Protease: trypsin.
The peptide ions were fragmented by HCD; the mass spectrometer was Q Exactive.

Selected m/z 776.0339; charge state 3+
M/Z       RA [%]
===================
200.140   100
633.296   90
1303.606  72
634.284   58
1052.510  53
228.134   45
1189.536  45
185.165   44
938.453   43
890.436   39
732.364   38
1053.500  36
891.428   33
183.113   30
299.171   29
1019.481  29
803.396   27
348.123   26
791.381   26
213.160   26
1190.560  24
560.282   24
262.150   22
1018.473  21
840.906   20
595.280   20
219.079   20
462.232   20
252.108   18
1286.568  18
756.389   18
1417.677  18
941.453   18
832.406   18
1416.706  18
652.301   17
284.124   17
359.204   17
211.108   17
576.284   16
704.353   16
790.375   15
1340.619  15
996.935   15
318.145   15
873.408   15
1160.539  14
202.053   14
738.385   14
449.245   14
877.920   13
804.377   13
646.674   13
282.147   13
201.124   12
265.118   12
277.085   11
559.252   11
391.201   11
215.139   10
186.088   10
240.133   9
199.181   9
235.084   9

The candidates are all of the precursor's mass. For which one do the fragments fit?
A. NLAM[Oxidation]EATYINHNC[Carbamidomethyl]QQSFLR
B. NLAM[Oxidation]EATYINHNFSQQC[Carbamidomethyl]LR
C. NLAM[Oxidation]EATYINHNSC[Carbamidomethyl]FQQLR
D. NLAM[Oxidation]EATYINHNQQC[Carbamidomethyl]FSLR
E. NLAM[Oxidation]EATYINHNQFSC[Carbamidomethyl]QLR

Pick B, NLAM[Oxidation]EATYINHNFSQQC[Carbamidomethyl]LR. Matches among the b and y ions: 11 for A, 14 for B, 11 for C, 11 for D and 12 for E.

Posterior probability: 99%
Matched peaks: 200.140 [a_2], 211.108 [b_2-NH3], 228.134 [b_2], 282.147 [b_3-NH3], 299.171 [b_3], 348.123 [internal AM[Oxidation]E], 576.284 [y_4], 595.280 [y_9++], 652.301 [y_10++], 704.353 [y_5], 790.375 [y_12++], 791.381 [y_6], 840.906 [y_13++], 938.453 [y_7], 1052.510 [y_8], 1189.536 [y_9], 1286.568 [y_10-NH3], 1303.606 [y_10], 1416.706 [y_11]